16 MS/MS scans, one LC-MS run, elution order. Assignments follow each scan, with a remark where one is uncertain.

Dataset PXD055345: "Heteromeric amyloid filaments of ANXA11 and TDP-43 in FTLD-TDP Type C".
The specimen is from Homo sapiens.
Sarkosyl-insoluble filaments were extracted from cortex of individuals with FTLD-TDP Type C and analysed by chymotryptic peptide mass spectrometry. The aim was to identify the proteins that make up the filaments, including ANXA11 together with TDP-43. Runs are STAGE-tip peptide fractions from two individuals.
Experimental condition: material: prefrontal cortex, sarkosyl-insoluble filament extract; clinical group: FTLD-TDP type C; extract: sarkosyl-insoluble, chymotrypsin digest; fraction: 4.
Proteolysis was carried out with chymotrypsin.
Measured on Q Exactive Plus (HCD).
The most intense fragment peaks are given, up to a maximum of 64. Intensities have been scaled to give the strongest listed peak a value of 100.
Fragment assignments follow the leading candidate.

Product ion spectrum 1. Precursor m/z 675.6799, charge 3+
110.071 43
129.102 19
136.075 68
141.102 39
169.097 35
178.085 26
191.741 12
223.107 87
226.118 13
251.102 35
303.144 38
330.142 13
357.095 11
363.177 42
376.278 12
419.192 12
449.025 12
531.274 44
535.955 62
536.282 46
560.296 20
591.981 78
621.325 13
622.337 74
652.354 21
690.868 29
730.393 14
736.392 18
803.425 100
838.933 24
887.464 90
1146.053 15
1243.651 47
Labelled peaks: 303.144 [y2] | 1243.651 [y11] | 622.337 [y11^2] | 690.868 [y12^2] | 803.425 [y14^2] | 838.933 [y15^2] | 887.464 [y16^2] | 591.981 [y16^3] | 251.102 [b2] | 419.192 [b4] | 330.142 [b3-H2O] | 223.107 [a2] | 141.102 [int PA-CO] | 169.097 [int PA] | 226.118 [int PQ] | 363.177 [int PQH] | 110.071 [imm H] | 136.075 [imm Y]
ID: YSPAPQHPPAHKQGPKHF with an M+1 precursor
Match confidence: 90%
Mods: none
Elemental formula: C94H134N28O23
Theoretical neutral mass: 2023.0177 Da
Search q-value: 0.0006
Protein match: IQ motif and SEC7 domain-containing protein 2 (IQSEC2, Q5JU85)
Residues: 1371-1388

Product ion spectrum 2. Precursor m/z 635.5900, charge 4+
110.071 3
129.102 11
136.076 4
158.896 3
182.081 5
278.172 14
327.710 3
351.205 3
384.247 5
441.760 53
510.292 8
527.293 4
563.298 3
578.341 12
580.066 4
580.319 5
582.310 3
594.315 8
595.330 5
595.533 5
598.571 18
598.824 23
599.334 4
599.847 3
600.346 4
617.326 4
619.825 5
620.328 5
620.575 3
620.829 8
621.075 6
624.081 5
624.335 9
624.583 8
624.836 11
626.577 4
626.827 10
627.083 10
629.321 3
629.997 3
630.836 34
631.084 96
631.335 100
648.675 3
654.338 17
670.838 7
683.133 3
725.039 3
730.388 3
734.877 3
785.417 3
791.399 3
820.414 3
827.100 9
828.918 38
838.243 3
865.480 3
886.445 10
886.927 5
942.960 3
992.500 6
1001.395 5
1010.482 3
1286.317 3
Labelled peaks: 351.205 [y3] | 578.341 [y5] | 1010.482 [y9] | 670.838 [y12^2] | 734.877 [y13^2] | 785.417 [y14^2] | 828.918 [y15^2] | 886.445 [y16^2] | 942.960 [y17^2] | 992.500 [y18^2] | 278.172 [b4^2] | 327.710 [b5^2] | 384.247 [b6^2] | 441.760 [b7^2] | 599.847 [b10^2] | 510.292 [b13^3] | 582.310 [b15^3] | 654.338 [b17^3] | 820.414 [y15-NH3^2] | 865.480 [b7-NH3] | 527.293 [b9-NH3^2] | 630.836 [precursor-H2O^4] | 631.084 [precursor-NH3^4] | 600.346 [b10^2 isotope] | 631.335 [precursor-NH3^4 isotope]
ID: RRLEVLDSTKSSRESSEARKGF with an M+1 precursor
Match confidence: 99%
Mods: none
Elemental formula: C105H180N36O37
Theoretical neutral mass: 2537.3310 Da
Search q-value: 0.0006
Protein match: Cytochrome b-c1 complex subunit Rieske, mitochondrial (UQCRFS1, P47985)
Residues: 92-113

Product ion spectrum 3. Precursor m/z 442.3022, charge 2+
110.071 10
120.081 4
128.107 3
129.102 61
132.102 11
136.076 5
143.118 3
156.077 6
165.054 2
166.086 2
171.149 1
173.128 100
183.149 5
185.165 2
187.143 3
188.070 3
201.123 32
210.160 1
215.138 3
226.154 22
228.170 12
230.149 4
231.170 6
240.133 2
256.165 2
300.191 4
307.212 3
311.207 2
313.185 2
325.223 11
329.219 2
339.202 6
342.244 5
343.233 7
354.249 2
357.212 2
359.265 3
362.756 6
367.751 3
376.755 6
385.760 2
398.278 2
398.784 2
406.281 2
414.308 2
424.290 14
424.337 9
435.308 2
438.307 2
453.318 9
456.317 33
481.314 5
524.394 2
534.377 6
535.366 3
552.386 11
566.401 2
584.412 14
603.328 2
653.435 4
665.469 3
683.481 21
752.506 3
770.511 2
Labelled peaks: 132.102 [y1] | 231.170 [y2] | 359.265 [y3] | 456.317 [y4] | 584.412 [y5] | 683.481 [y6] | 342.244 [y6^2] | 398.784 [y7^2] | 201.123 [b2] | 300.191 [b3] | 653.435 [b6] | 752.506 [b7] | 376.755 [b7^2] | 438.307 [y4-H2O] | 367.751 [b7-H2O^2] | 173.128 [a2] | 226.154 [int KP] | 228.170 [int VK] | 325.223 [int VKP] | 354.249 [int KPK] | 453.318 [int VKPK]
ID: SIVKPKVL
Match confidence: 99%
Mods: none
Elemental formula: C42H78N10O10
Theoretical neutral mass: 882.5902 Da
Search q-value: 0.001
Protein match: Reticulon-4 (RTN4, Q9NQC3)
Residues: 966-973
Termini: one end was not made by the enzyme

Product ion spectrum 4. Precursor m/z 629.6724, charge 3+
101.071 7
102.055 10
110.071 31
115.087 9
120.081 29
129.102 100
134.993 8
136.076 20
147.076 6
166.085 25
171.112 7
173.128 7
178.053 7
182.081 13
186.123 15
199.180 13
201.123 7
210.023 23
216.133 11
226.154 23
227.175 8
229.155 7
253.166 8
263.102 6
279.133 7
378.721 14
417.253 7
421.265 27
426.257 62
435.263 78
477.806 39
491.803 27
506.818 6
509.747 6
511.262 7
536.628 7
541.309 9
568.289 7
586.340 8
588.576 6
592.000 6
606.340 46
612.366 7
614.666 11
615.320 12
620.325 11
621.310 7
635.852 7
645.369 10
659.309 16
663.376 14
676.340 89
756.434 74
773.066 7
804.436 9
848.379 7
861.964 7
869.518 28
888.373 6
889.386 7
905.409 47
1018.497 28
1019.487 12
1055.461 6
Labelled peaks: 166.085 [y1] | 676.340 [y6] | 848.379 [y8] | 905.409 [y9] | 1018.497 [y10] | 509.747 [y10^2] | 541.309 [b5] | 756.434 [b7] | 378.721 [b7^2] | 869.518 [b8] | 435.263 [b8^2] | 491.803 [b9^2] | 606.340 [b12^2] | 804.436 [b16^2] | 263.102 [y2-NH3] | 659.309 [y6-NH3] | 888.373 [y9-NH3] | 426.257 [b8-H2O^2] | 201.123 [a2] | 171.112 [int IG] | 186.123 [int KG] | 199.180 [int II-CO] | 216.133 [int SK] | 226.154 [int PK] | 227.175 [int II] | 511.262 [int PKGNN] | 102.055 [imm E] | 120.081 [imm F]
ID: VERGVSKIIGGDPKGNNF
Match confidence: 90%
Mods: none
Elemental formula: C82H135N25O26
Theoretical neutral mass: 1886.0010 Da
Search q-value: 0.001
Protein match: WD repeat-containing protein 1 (WDR1, O75083)
Residues: 15-32
Termini: one end was not made by the enzyme

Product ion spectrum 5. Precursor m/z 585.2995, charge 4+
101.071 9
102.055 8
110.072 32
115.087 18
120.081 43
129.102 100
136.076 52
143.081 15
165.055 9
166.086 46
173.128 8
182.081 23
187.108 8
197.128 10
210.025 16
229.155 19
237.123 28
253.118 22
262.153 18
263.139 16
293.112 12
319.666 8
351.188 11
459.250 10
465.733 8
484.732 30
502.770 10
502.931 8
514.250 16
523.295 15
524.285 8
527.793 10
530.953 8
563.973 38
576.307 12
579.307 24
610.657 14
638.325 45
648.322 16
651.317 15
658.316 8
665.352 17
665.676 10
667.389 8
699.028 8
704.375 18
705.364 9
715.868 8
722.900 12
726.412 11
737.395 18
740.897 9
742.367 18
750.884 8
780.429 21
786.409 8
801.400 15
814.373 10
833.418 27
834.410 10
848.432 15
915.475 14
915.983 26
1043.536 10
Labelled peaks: 182.081 [y1] | 523.295 [y4] | 262.153 [y4^2] | 638.325 [y5] | 319.666 [y5^2] | 737.395 [y6] | 648.322 [y12^2] | 742.367 [y20^3] | 704.375 [b6] | 833.418 [b7] | 465.733 [b8^2] | 1043.536 [b9] | 801.400 [b15^2] | 102.055 [imm E] | 136.076 [imm Y]
ID: IGVRYDEPLGKNDGSVN(deam)GKRY
Match confidence: 85%
Mods: deamidation on N17
Elemental formula: C101H160N30O34
Theoretical neutral mass: 2337.1713 Da
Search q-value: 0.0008
Protein match: Tubulin-folding cofactor B (TBCB, Q99426)
Residues: 193-213

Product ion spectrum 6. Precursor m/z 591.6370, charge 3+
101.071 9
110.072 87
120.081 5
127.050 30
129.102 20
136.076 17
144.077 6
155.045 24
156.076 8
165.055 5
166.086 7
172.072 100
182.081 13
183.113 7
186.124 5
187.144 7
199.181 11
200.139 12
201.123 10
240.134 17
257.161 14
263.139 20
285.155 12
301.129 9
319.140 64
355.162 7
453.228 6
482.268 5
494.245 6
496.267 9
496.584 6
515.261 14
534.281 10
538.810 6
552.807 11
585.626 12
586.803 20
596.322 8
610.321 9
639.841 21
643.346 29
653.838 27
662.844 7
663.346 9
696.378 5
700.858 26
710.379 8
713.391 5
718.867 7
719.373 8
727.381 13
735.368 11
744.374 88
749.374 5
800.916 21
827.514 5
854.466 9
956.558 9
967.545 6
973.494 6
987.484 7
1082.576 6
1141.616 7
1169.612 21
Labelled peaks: 182.081 [y1] | 319.140 [y2] | 515.261 [y4] | 987.484 [y8] | 494.245 [y8^2] | 586.803 [y10^2] | 643.346 [y11^2] | 700.858 [y12^2] | 744.374 [y13^2] | 496.584 [y13^3] | 800.916 [y14^2] | 534.281 [y14^3] | 172.072 [b2] | 285.155 [b3] | 727.381 [b14^2] | 301.129 [y2-H2O] | 735.368 [y13-H2O^2] | 155.045 [b2-NH3] | 355.162 [b4-NH3] | 718.867 [b14-NH3^2] | 144.077 [a2] | 257.161 [a3] | 585.626 [precursor-NH3^3] | 183.113 [int IS-H2O] | 186.124 [int GK] | 201.123 [int IS] | 101.071 [imm Q] | 110.072 [imm H] | 136.076 [imm Y] | 719.373 [b14-NH3^2 isotope]
ID: GNISDLGKGRQMPVHY with an M+1 precursor
Match confidence: 99%
Mods: none
Elemental formula: C76H122N24O23S
Theoretical neutral mass: 1770.8835 Da
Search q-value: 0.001
Protein match: 2-oxoisovalerate dehydrogenase subunit alpha, mitochondrial (BCKDHA, P12694)
Residues: 180-195

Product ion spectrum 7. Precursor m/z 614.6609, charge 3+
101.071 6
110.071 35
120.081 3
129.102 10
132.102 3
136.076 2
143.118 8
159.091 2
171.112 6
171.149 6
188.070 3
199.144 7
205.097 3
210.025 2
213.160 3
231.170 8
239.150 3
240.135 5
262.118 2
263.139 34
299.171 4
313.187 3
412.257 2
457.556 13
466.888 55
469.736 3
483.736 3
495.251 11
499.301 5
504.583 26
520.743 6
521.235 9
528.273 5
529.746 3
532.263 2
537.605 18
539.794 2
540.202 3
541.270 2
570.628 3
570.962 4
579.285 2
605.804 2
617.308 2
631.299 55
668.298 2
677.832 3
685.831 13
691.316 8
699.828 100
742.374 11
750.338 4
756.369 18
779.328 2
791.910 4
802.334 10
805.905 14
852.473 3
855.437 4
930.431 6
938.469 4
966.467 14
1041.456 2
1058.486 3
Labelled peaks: 132.102 [y1] | 231.170 [y2] | 750.338 [b6] | 631.299 [b11^2] | 699.828 [b12^2] | 756.369 [b13^2] | 805.905 [b14^2] | 855.437 [b15^2] | 213.160 [y2-H2O] | 691.316 [b12-NH3^2] | 171.149 [int VV-CO] | 199.144 [int VV] | 110.071 [imm H] | 120.081 [imm F]
ID: FRTESEGRSPNHIVVL with an M+1 precursor
Match confidence: 90%
Mods: none
Elemental formula: C80H129N25O25
Theoretical neutral mass: 1839.9591 Da
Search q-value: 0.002
Protein match: Peroxisomal carnitine O-octanoyltransferase (CROT, Q9UKG9)
Residues: 180-195

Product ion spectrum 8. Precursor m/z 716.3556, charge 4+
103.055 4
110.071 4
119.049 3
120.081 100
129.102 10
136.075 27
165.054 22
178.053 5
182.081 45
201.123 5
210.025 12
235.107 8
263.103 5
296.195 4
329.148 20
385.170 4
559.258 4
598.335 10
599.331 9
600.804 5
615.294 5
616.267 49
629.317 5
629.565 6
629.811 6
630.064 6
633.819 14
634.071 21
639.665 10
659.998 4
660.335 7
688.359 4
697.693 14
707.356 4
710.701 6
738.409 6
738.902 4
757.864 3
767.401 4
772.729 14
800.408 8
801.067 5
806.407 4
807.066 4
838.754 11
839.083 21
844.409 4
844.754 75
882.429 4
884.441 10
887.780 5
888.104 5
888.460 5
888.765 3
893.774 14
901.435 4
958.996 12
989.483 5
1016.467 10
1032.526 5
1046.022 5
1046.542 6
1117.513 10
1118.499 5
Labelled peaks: 182.081 [y1] | 329.148 [y2] | 616.267 [b5] | 757.864 [b13^2] | 659.998 [b17^3] | 697.693 [b18^3] | 772.729 [b21^3] | 806.407 [b22^3] | 844.754 [b23^3] | 893.774 [b24^3] | 615.294 [y11-H2O^2] | 235.107 [int DF-CO] | 263.103 [int DF] | 385.170 [int PATD] | 110.071 [imm H] | 120.081 [imm F] | 136.075 [imm Y] | 660.335 [b17^3 isotope]
ID: QSREDPNQRSSTKVVQHLGPATDFY with an M+2 precursor
Match confidence: 90%
Mods: none
Elemental formula: C122H190N38O42
Theoretical neutral mass: 2859.3900 Da
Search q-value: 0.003
Protein match: Protein transport protein Sec24B (SEC24B, O95487)
Residues: 824-848

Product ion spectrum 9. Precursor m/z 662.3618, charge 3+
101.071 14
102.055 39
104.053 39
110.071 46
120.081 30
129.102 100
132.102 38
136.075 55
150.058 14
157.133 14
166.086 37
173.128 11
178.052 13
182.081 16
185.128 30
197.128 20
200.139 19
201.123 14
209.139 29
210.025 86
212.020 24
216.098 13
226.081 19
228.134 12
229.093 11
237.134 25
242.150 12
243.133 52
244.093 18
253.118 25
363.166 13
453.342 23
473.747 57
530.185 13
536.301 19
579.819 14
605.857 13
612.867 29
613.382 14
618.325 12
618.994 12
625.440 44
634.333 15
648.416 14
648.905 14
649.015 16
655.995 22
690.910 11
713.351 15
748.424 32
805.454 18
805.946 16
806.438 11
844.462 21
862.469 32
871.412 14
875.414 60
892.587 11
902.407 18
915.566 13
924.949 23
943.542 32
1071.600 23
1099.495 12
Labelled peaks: 132.102 [y1] | 185.128 [b2] | 625.440 [b6] | 892.587 [b9] | 612.867 [b13^2] | 690.910 [b15^2] | 748.424 [b16^2] | 805.454 [b18^2] | 862.469 [b19^2] | 243.133 [y2-H2O] | 157.133 [a2] | 102.055 [imm E]
ID: LAAKKIPGISSTGVGDGGNEL with an M+1 precursor
Match confidence: 90%
Mods: none
Elemental formula: C85H146N24O30
Theoretical neutral mass: 1983.0637 Da
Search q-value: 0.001
Protein match: D-glutamate cyclase, mitochondrial (DGLUCY, Q7Z3D6)
Residues: 465-485

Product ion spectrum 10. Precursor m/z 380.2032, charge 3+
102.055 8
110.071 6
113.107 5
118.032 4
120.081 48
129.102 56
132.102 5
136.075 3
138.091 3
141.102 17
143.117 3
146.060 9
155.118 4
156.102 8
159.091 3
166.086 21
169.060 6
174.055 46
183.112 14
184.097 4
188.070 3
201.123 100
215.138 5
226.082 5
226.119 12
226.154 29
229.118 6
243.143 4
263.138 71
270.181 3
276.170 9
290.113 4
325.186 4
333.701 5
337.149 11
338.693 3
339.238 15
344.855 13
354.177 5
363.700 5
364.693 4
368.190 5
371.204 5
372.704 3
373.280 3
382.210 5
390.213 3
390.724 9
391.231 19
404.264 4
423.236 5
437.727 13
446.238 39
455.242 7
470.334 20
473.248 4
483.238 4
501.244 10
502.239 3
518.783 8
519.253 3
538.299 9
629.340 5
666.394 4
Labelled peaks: 166.086 [y1] | 263.138 [y2] | 391.231 [y3] | 538.299 [y4] | 666.394 [y5] | 333.701 [y5^2] | 390.724 [y6^2] | 455.242 [y7^2] | 229.118 [b2] | 325.186 [y5-NH3^2] | 382.210 [y6-NH3^2] | 446.238 [y7-H2O^2] | 201.123 [a2] | 226.154 [int KP] | 243.143 [int NK] | 276.170 [int KF] | 390.213 [int NKF] | 404.264 [int KFK] | 519.253 [int ENKF] | 102.055 [imm E] | 120.081 [imm F]
ID: DLENKFKPF with an M+1 precursor
Match confidence: 99%
Mods: none
Elemental formula: C54H80N12O15
Theoretical neutral mass: 1136.5866 Da
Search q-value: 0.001

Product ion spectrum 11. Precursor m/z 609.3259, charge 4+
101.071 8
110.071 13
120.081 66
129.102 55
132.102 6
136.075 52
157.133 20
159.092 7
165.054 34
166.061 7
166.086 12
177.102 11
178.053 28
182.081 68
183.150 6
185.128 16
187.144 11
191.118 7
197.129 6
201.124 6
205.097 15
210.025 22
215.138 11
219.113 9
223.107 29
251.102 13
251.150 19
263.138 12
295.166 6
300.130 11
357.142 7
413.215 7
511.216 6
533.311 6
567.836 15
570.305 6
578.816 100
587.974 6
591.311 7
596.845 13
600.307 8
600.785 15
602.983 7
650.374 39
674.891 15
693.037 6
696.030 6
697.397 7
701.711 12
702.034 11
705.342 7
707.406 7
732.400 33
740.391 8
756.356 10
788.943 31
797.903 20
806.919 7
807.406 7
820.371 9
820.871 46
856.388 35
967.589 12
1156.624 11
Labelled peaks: 182.081 [y1] | 295.166 [y2] | 1156.624 [b10] | 578.816 [b10^2] | 740.391 [b13^2] | 797.903 [b14^2] | 570.305 [b10-NH3^2] | 136.075 [imm Y]
ID: KRASTMPRLDPPEDKTITTLY with an M+1 precursor
Match confidence: 90%
Mods: none
Elemental formula: C106H177N29O34S
Theoretical neutral mass: 2432.2733 Da
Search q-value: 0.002
Protein match: Pre-mRNA-splicing factor RBM22 (RBM22, Q9NW64)
Residues: 215-235

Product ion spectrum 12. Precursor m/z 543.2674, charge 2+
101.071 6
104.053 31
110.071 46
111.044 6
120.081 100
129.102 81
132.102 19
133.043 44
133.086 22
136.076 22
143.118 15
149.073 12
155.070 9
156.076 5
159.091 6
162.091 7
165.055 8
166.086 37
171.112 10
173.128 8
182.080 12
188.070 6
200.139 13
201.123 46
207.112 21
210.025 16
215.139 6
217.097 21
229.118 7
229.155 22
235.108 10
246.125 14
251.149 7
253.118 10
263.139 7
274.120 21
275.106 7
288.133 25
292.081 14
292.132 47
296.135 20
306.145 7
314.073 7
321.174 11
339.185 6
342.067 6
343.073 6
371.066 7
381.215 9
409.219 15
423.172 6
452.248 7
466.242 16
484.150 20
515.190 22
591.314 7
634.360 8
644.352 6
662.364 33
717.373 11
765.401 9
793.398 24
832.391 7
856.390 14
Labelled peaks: 132.102 [y1] | 292.132 [y2] | 423.172 [y3] | 296.135 [b3] | 409.219 [b4] | 466.242 [b5] | 662.364 [b7] | 793.398 [b8] | 274.120 [y2-H2O] | 644.352 [b7-H2O] | 765.401 [a8] | 104.053 [imm M] | 110.071 [imm H] | 133.043 [imm C(cam)]
ID: TGHLGPVMC(cam)L with an M+1 precursor
Match confidence: 90%
Not ruled out: TGHIGPVMC(cam)L with an M+1 precursor (confidence 5%)
I/L variants: identical fragment masses.
Mods: carbamidomethylation on C9
Elemental formula: C46H77N13O13S2
Theoretical neutral mass: 1083.5205 Da
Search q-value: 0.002

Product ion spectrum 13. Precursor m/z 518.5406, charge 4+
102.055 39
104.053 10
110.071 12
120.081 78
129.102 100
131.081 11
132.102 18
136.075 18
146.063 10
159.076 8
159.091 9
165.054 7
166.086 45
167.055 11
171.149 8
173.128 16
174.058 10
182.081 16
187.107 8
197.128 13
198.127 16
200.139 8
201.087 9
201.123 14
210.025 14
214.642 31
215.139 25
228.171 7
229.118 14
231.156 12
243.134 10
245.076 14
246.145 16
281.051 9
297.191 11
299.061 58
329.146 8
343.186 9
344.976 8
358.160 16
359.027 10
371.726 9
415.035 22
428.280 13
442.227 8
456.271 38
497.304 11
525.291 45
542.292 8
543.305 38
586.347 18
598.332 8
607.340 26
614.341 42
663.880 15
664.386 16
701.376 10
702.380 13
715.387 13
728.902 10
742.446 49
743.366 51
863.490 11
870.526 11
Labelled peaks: 132.102 [y1] | 246.145 [y2] | 742.446 [y7] | 371.726 [y7^2] | 607.340 [y11^2] | 663.880 [y12^2] | 343.186 [b2] | 456.271 [b3] | 543.305 [b4] | 614.341 [b5] | 229.118 [y2-NH3] | 598.332 [y11-H2O^2] | 525.291 [b4-H2O] | 428.280 [a3] | 586.347 [a5] | 297.191 [int KPA] | 358.160 [int IED] | 497.304 [int PAKTV] | 102.055 [imm E] | 159.091 [imm W] | 664.386 [y12^2 isotope]
ID: RWLSAEIEDVKPAKTVNI with an M+2 precursor
Match confidence: 99%
Mods: none
Elemental formula: C93H153N25O28
Theoretical neutral mass: 2068.1317 Da
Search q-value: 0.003
Protein match: NADH dehydrogenase [ubiquinone] 1 alpha subcomplex subunit 9, mitochondrial (NDUFA9, Q16795)
Residues: 360-377

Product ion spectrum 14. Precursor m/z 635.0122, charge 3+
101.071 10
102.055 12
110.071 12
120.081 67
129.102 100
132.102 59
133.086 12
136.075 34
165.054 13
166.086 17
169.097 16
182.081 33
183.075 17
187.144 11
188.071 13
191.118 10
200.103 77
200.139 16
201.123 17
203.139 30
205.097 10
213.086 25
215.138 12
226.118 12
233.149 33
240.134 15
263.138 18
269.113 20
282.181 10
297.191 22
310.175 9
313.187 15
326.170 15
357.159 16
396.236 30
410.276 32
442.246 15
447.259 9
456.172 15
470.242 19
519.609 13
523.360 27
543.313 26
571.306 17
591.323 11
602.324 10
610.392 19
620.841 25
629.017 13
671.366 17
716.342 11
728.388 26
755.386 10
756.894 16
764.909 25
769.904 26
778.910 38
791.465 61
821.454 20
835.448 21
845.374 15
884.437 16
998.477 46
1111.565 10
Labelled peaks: 182.081 [y1] | 269.113 [y2] | 791.465 [y7] | 396.236 [y7^2] | 543.313 [b5] | 755.386 [b7] | 884.437 [b8] | 998.477 [b9] | 1111.565 [b10] | 240.134 [b2-H2O] | 282.181 [int IPA] | 297.191 [int PAK] | 410.276 [int IPAK] | 456.172 [int PDEN] | 523.360 [int PAKIL] | 610.392 [int PAKILS] | 102.055 [imm E] | 136.075 [imm Y]
ID: KELTAPDENIPAKILSY with an M+1 precursor
Match confidence: 90%
Mods: none
Elemental formula: C86H140N20O28
Theoretical neutral mass: 1901.0146 Da
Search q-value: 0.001
Protein match: DNA topoisomerase 1 (TOP1, P11387)
Residues: 603-619

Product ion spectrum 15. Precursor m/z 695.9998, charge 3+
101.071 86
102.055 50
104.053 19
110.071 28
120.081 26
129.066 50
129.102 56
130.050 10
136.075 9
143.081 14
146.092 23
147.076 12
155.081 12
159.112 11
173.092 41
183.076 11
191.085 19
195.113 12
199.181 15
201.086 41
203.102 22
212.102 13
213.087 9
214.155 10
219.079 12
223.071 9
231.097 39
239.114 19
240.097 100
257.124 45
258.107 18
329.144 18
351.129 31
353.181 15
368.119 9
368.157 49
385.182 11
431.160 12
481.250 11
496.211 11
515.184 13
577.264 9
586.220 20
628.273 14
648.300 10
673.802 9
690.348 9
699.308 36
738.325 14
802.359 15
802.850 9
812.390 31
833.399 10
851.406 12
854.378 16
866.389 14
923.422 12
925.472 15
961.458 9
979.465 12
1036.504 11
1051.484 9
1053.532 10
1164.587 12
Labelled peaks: 690.348 [y6] | 851.406 [y14^2] | 979.465 [y16^2] | 257.124 [b2] | 385.182 [b3] | 239.114 [b2-H2O] | 240.097 [b2-NH3] | 368.157 [b3-NH3] | 101.071 [a1] | 102.055 [imm E] | 104.053 [imm M] | 110.071 [imm H]
ID: QQQIEM(ox)EKLN(deam)HQGELML
Match confidence: 45%

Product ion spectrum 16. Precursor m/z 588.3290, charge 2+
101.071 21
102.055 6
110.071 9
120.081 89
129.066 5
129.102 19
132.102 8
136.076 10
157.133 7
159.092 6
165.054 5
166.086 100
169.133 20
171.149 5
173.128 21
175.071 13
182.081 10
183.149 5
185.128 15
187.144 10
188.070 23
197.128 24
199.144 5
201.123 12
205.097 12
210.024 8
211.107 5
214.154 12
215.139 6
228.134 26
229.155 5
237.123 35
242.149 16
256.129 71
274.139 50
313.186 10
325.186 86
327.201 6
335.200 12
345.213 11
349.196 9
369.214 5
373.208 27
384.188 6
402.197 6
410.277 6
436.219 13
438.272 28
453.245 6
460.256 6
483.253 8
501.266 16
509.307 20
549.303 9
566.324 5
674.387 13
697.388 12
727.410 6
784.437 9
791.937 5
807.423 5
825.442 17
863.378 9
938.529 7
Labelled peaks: 166.086 [y1] | 237.123 [y2] | 674.387 [y6] | 175.071 [b2] | 274.139 [b3] | 373.208 [b4] | 501.266 [b5] | 697.388 [b7] | 825.442 [b8] | 938.529 [b9] | 460.256 [y4-H2O] | 256.129 [b3-H2O] | 483.253 [b5-H2O] | 345.213 [a4] | 157.133 [int LA-CO] | 169.133 [int PV-CO] | 171.149 [int VV-CO] | 185.128 [int LA] | 197.128 [int PV] | 199.144 [int VV] | 214.154 [int QL-CO] | 228.134 [int VQ] | 242.149 [int QL] | 313.186 [int QLA] | 325.186 [int VQP] | 327.201 [int VVQ] | 438.272 [int PVQL] | 453.245 [int QPVQ] | 509.307 [int PVQLA] | 101.071 [imm Q] | 120.081 [imm F]
ID: SSVVQPVQLAF with an M+1 precursor
Match confidence: 99%
Mods: none
Elemental formula: C54H87N13O16
Theoretical neutral mass: 1173.6394 Da
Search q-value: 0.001
Protein match: Calcium homeostasis endoplasmic reticulum protein (CHERP, Q8IWX8)
Residues: 300-310